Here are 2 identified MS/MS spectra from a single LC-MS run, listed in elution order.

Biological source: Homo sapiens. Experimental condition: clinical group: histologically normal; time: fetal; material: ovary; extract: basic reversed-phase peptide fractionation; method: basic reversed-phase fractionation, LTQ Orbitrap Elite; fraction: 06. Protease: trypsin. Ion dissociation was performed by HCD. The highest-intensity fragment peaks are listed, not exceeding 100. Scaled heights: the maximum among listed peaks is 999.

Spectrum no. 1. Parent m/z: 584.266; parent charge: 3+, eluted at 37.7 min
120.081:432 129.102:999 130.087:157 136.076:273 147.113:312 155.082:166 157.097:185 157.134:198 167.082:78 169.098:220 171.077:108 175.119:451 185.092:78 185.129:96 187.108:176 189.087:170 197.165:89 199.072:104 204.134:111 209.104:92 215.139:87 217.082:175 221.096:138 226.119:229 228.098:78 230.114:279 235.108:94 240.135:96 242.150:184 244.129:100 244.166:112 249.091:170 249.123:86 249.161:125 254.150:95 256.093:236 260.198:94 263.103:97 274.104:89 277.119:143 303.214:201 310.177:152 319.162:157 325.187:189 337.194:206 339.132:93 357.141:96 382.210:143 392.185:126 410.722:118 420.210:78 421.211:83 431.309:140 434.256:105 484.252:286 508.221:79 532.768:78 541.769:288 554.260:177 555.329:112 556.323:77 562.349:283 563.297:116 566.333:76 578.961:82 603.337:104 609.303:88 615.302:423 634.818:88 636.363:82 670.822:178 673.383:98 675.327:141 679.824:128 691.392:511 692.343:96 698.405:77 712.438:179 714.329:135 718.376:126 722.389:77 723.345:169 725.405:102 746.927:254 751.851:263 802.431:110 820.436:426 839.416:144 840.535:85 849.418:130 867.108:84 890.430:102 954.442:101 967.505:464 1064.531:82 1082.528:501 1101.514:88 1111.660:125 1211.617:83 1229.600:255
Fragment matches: 147.113 -> y1; 303.214 -> y2; 431.309 -> y3; 562.349 -> y4; 691.392 -> y5; 820.436 -> y6; 410.722 -> y6 2+; 967.505 -> y7; 484.252 -> y7 2+; 1082.528 -> y8; 541.769 -> y8 2+; 1229.600 -> y9; 615.302 -> y9 2+; 679.824 -> y10 2+; 723.345 -> y11 2+; 751.851 -> y12 2+; 249.091 -> b2; 129.102 -> y1-H2O; 130.087 -> y1-NH3; 673.383 -> y5-H2O; 337.194 -> y5-H2O 2+; 802.431 -> y6-H2O; 532.768 -> y8-H2O 2+; 670.822 -> y10-H2O 2+; 714.329 -> y11-H2O 2+; 185.092 -> b2-CH4SO; 221.096 -> a2; 256.093 -> int. GSE-H2O; 274.104 -> int. GSE; 120.081 -> imm F
Putative IDs:
* M(ox)TGSEFDFEEMKRK | firm
Share of listed intensity explained: 47%

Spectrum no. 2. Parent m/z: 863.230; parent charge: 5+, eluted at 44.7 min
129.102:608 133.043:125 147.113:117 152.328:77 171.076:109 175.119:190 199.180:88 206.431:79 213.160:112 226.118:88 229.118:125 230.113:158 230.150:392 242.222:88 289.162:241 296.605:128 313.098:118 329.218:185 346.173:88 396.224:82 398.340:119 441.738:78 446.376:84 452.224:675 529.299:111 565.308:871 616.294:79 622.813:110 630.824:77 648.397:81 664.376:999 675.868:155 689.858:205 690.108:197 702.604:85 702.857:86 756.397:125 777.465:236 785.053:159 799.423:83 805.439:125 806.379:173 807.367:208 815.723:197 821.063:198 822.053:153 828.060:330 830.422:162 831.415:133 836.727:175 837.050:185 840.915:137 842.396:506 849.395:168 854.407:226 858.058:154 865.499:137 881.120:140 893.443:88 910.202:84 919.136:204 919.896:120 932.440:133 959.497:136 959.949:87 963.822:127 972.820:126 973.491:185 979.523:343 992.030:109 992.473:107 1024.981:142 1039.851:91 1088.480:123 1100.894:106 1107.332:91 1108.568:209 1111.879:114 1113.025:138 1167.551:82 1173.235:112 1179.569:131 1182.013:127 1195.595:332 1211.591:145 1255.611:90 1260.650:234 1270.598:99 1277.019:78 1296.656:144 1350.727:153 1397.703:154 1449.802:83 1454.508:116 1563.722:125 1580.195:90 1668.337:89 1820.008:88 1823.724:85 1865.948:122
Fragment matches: 175.119 -> y1; 289.162 -> y2; 452.224 -> y3; 565.308 -> y4; 664.376 -> y5; 777.465 -> y6; 979.523 -> y8; 1108.568 -> y9; 1195.595 -> y10; 1296.656 -> y11; 1397.703 -> y12; 230.150 -> b2; 329.218 -> b3; 529.299 -> b5; 1260.650 -> b12; 630.824 -> b12 2+; 959.497 -> b17 2+; 881.120 -> b24 3+; 919.136 -> b25 3+; 1039.851 -> b28 3+; 1111.879 -> b30 3+; 133.043 -> imm C(cam)
Putative IDs:
* TKVEATKNETSAPFKERPTPSLNNNC(cam)TTSEDSLVLYNR | good
Share of listed intensity explained: 37%